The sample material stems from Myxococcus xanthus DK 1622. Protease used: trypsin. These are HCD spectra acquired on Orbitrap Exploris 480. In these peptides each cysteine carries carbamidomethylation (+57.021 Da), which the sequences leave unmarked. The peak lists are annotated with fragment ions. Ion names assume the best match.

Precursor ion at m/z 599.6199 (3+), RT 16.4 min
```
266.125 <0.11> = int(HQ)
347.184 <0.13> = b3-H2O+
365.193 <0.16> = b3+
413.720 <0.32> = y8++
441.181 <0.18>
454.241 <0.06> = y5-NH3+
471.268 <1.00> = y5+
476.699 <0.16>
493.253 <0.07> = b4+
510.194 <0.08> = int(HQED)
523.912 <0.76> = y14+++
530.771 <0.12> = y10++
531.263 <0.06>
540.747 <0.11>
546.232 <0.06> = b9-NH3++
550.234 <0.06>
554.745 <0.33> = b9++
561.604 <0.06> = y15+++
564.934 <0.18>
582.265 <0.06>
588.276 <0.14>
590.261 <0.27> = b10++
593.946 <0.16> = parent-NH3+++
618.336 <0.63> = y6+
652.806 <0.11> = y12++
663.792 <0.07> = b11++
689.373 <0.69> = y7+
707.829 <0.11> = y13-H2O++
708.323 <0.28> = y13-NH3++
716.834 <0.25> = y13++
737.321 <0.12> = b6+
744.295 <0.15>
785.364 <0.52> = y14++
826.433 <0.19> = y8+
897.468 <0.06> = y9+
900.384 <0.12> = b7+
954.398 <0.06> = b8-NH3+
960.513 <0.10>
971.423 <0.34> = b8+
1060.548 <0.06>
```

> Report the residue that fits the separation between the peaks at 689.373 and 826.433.
Taking the difference yields 137.060, in agreement with histidine (H), residue mass 137.059.

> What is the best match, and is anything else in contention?
NIHQEDYAHAFPGAAR (confidence 99%)